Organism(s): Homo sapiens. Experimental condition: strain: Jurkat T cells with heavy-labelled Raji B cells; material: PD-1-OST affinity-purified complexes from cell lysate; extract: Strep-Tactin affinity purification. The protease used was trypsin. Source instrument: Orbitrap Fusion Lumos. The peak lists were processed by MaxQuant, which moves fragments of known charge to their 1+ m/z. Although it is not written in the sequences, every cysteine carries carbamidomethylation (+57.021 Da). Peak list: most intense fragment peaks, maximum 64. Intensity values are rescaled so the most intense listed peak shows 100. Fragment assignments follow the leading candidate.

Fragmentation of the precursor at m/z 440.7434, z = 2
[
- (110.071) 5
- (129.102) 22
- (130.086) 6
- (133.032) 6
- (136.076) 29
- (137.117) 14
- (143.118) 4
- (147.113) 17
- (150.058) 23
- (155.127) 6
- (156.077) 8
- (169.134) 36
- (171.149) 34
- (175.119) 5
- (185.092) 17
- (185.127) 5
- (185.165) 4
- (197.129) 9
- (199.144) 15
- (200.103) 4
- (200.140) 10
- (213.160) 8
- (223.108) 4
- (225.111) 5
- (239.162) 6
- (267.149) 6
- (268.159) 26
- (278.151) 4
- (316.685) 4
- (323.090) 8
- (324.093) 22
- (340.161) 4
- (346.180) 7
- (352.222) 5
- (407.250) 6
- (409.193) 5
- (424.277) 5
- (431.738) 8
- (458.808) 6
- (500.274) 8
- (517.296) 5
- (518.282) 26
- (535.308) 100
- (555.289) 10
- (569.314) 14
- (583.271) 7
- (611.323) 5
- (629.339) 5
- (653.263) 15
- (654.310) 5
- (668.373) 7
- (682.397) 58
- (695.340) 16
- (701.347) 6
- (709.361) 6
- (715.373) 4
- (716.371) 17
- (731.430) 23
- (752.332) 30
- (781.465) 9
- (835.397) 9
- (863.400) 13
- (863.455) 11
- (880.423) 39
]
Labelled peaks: y1+ (150.058); b5++ (268.159); b6++ (316.685); y3+ (346.180); b4+ (407.250); prec-H2O++ (431.738); b5-H2O+ (517.296); b5-NH3+ (518.282); b5+ (535.308); b7+ (731.430)
Ranked matches: {"K(+8.01)AQAQPVM": "95%"}
Bond coverage: 4 of 7 | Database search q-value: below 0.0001 | Source protein: ATP synthase peripheral stalk subunit b, mitochondrial (ATP5PB, P24539) | Position in protein: 249-256 | Measured neutral mass: 879.472 Da